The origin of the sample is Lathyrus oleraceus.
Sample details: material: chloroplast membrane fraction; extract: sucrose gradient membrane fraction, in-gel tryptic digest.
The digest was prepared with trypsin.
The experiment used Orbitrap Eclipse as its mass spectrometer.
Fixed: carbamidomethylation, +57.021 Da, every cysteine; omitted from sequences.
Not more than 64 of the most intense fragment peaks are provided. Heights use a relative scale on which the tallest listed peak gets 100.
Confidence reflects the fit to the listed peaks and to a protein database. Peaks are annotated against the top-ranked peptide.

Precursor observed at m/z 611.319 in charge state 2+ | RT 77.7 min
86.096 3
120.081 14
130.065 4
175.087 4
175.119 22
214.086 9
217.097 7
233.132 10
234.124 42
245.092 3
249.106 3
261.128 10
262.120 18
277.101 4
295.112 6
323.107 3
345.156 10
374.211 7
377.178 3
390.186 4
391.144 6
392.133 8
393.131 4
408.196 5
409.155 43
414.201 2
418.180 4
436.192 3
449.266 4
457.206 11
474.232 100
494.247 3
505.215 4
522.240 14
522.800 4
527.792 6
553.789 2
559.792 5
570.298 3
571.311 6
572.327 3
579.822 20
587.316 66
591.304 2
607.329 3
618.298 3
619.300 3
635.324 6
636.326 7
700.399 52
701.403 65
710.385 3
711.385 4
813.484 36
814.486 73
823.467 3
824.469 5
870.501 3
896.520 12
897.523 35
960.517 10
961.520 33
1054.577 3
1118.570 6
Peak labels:
175.119  y1+
377.178  y3+
474.232  y4+
587.316  y5+
700.399  y6+
813.484  y7+
960.517  y8+
262.120  b2+
409.155  b3+
522.240  b4+
635.324  b5+
457.206  y4-NH3+
896.520  y8-CH4SO+
245.092  b2-NH3+
345.156  b3-CH4SO+
391.144  b3-H2O+
392.133  b3-NH3+
505.215  b4-NH3+
618.298  b5-NH3+
234.124  a2+
494.247  a4+
607.329  a5+
233.132  internal M(+15.99)L-CO
261.128  internal M(+15.99)L
295.112  internal FM(+15.99)
374.211  internal M(+15.99)LL
408.196  internal FM(+15.99)L
86.096  imm L/I
120.081  imm F
Best candidate: NFM(+15.99)LLLPSDR
Confidence: very high, 99%
Competing matches: none close
Mods: oxidation on M3
Calculated monoisotopic mass: 1220.6223 Da
Cleavages seen: 7 of 9
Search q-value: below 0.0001
Protein: EF-hand domain-containing protein (KIW84_065015, A0A9D4WFK9)
Protein positions: 486-495
Residues the ladder does not order: N1-F2, S8-D9